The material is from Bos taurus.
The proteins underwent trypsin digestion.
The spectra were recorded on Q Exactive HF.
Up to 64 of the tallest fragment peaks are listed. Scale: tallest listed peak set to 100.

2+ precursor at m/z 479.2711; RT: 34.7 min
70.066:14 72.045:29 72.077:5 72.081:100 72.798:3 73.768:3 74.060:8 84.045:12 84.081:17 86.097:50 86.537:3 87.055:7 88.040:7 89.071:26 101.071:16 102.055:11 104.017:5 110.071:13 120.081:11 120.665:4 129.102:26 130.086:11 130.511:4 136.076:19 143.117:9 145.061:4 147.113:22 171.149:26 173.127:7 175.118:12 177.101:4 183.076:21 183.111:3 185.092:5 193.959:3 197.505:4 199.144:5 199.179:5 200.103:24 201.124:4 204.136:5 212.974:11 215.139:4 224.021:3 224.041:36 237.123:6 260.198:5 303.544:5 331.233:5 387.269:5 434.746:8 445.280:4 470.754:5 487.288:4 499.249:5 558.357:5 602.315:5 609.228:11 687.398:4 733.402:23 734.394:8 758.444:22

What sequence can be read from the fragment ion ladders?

With m/z 479.2711 and charge 2+, the precursor has a neutral mass of 956.528 Da.

The y-ion series, read from the C-terminus, with a start of 19.018 (water plus a proton):
y1 147.113: +128.095 = K
y2 260.198: +113.085 = L/I
y3 331.233: +71.035 = A
y4 445.280: +114.047 = N
y5 558.357: +113.077 = L/I
y6 687.398: +129.041 = E
y7 758.444: +71.046 = A
Remaining mass between the last y ion and MH+: 199.09 = possibly A + Q

These singly charged ions give only part of the sequence: <gap 199.09>AELNALK. L = Leu or Ile.

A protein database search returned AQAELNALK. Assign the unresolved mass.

- AQ: calculated 199.096, observed 199.09
The peptide's calculated mass is 956.529 Da.

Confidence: 99%
Assigned peaks: Imm-L/I = 86.097; y1-18 = 129.102; b2 = 200.103; y1 = 147.113; y7 = 758.444; b2-17 = 183.076; Imm-K-17 = 84.081; Imm-Q = 101.071; Imm-E-18 = 84.045; y1-17 = 130.086; Imm-E = 102.055; y8-18^2 = 434.746; Imm-N = 87.055; y2 = 260.198; y3 = 331.233; y5 = 558.357; parent-17^2 = 470.754; y6 = 687.398; y4 = 445.280